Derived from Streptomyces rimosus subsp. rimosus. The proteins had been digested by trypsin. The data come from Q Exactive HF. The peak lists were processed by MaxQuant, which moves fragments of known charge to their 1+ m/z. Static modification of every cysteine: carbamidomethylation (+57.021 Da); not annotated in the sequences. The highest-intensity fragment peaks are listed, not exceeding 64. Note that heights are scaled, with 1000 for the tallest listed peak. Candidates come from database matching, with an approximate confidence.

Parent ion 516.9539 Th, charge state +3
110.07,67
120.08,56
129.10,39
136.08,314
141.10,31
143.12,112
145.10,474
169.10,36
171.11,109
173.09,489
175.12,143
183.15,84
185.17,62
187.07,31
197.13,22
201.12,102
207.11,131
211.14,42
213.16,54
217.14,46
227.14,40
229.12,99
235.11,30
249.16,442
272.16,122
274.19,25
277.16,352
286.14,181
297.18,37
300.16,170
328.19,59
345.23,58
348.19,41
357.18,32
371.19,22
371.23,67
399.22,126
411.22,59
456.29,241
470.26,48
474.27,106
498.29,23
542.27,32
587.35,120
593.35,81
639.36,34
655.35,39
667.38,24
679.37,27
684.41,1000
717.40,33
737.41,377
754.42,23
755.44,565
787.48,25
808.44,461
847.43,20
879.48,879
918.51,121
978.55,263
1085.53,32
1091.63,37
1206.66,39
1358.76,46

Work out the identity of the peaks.
175.12: y(1) +R | 456.29: y(4) +PAI | 593.35: y(5) +H | 297.18: y(5)++ | 737.41: y(7) +GS | 808.44: y(8) +A | 879.48: y(9) +A | 978.55: y(10) +V | 1091.63: y(11) +L | 1206.66: y(12) +D | 639.36: y(13)++ +A | 173.09: b(2) +TA | 272.16: b(3) +V | 1358.76: y(14)-H2O | 145.10: a(2) | 141.10: int(PA-CO) | 143.12: int(AV-CO) | 169.10: int(PA) | 171.11: int(AV) | 185.17: int(LV-CO) | 187.07: int(AD) | 201.12: int(DL-CO) | 213.16: int(LV) | 229.12: int(DL) | 286.14: int(VAD) | 300.16: int(ADL) | 328.19: int(DLV) | 357.18: int(AVAD) | 399.22: int(VADL) | 110.07: imm H

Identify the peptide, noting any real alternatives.
TAVADLVAAGSHPAIR
Probability correct: 99%

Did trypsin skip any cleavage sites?
Missed sites: 0.

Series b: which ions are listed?
b2 and b3.

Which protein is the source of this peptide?
Indole-3-glycerol phosphate synthase (trpC2, A0ABY3Z8V8), residues 250 to 265.

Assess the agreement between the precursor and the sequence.
The calculated m/z comes out at 516.9546, for an error of -1.4 ppm.